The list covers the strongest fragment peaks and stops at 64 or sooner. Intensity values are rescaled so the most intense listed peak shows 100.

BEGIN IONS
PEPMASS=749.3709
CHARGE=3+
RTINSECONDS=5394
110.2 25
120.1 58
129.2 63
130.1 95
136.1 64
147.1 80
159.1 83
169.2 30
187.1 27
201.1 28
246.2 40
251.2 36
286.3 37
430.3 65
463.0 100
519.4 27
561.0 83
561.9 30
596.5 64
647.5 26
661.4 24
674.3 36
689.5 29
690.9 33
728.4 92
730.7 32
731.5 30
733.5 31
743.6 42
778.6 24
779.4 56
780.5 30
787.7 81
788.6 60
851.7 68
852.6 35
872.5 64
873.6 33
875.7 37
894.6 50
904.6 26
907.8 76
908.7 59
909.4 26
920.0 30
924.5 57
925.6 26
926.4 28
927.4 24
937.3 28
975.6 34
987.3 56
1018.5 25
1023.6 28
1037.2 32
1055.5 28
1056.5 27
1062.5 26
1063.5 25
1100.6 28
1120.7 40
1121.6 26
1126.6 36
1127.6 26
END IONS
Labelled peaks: {"147.1": "y1", "246.2": "y2", "674.3": "y5", "787.7": "y6", "924.5": "y7", "1023.6": "y8", "1120.7": "y9", "561.0": "y9 2+", "596.5": "y10 2+", "661.4": "y11 2+", "779.4": "b6", "926.4": "b7", "1055.5": "b8", "1126.6": "b9", "730.7": "b12 2+", "851.7": "b14 2+", "907.8": "b15 2+", "129.2": "y1-H2O", "743.6": "p-H2O 3+", "110.2": "imm(H)", "120.1": "imm(F)", "159.1": "imm(W)", "780.5": "b6 iso1", "925.6": "y7 iso1", "1121.6": "y9 iso1", "1127.6": "b9 iso1"}
Top hit: KDM[+15.9949]QEMFEAPVHLELWVK - 0.60; or KDMQEM[+15.9949]FEAPVHLELWVK - 0.40
Positional isomers that this scan does not fully resolve.
Measured neutral mass: 2245.091 Da

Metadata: Cleavage enzyme: trypsin. Data were collected with HCD fragmentation on Orbitrap Fusion. Low-resolution MS/MS; allow 0.5 m/z on fragment masses.